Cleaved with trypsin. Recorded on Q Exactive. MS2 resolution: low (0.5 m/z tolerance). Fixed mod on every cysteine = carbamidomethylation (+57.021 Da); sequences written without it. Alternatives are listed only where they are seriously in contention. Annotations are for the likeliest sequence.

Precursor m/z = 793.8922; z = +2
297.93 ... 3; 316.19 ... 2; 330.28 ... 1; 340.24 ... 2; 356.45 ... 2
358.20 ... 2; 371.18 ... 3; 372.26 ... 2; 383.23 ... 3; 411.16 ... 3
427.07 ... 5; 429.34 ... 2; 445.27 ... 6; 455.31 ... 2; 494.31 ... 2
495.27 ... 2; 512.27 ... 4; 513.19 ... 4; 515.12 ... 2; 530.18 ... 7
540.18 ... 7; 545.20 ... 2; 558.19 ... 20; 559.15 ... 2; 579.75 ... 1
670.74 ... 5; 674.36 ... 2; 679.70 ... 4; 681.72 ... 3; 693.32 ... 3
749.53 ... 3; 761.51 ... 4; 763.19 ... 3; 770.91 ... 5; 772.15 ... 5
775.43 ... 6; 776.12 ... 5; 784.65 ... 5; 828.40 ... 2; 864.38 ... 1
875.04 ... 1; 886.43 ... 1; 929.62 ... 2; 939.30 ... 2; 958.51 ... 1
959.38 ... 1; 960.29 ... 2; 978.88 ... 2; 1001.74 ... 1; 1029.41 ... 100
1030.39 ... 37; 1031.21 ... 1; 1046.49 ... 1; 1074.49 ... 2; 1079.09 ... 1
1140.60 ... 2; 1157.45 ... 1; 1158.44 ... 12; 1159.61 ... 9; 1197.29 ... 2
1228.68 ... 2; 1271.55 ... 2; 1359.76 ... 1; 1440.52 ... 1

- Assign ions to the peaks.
  m/z 545.20: y(5)
m/z 674.36: y(6)
m/z 1029.41: y(9)
m/z 515.12: y(9)++
m/z 1158.44: y(10)
m/z 679.70: y(12)++
m/z 316.19: b(3)
m/z 429.34: b(4)
m/z 558.19: b(5)
m/z 1157.45: b(10)
m/z 1140.60: y(10)-H2O
m/z 297.93: b(3)-H2O
m/z 411.16: b(4)-H2O
m/z 540.18: b(5)-H2O
m/z 530.18: a(5)
m/z 559.15: b(5) M+1
m/z 1030.39: y(9) M+1
m/z 1159.61: y(10) M+1

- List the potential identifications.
  LDSLEPEEEDAVLK
Posterior probability: 99%

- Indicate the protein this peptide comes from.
  Isoform 5 of Formin-1 (Fmn1, Q05860-5), residues 45 to 58.

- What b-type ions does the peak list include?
  b3, b4, b5 and b10.

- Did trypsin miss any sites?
  Zero.